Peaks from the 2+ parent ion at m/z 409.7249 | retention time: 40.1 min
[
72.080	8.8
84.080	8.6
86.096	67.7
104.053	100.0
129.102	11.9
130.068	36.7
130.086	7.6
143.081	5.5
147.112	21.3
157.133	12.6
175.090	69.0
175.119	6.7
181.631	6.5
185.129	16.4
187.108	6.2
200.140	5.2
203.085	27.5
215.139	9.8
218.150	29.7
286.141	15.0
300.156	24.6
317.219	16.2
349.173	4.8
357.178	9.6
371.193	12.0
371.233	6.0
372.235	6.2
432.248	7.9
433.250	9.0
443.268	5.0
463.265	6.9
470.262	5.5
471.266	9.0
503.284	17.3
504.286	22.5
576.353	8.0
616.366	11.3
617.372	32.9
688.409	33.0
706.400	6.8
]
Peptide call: MALADVAK
Probability: 0.99
Also possible: none in contention
Mods: none
Precursor error: -1.9 ppm
Backbone bonds with an ion: 6 of 7
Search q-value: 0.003
From protein: ATP synthase subunit delta, chloroplastic (ATPD, Q9SSS9)
Organism: Arabidopsis thaliana
Measured neutral mass: 817.435 Da
Termini: one end was not made by the enzyme
Assigned peaks: 147.112 y1, 218.150 y2, 317.219 y3, 432.248 y4, 503.284 y5, 616.366 y6, 203.085 b2, 129.102 y1-H2O, 130.086 y1-NH3, 200.140 y2-H2O, 175.090 a2, 157.133 AL-CO internal, 185.129 AL internal, 286.141 ADV internal, 300.156 LAD internal, 357.178 ADVA internal, 371.193 ALAD internal, 72.080 immonium V, 84.080 immonium K-NH3, 86.096 immonium L/I, 104.053 immonium M

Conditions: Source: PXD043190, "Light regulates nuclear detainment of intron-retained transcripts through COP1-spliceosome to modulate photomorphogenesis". Sampled organism(s): Arabidopsis thaliana. Conditions of this sample: genotype: DCS3 overexpression (HA tag); treatment: immunoprecipitation bait DCS3 (HA tag). Enzyme used for proteolysis: trypsin. Instrument = Orbitrap Fusion; fragmentation = HCD.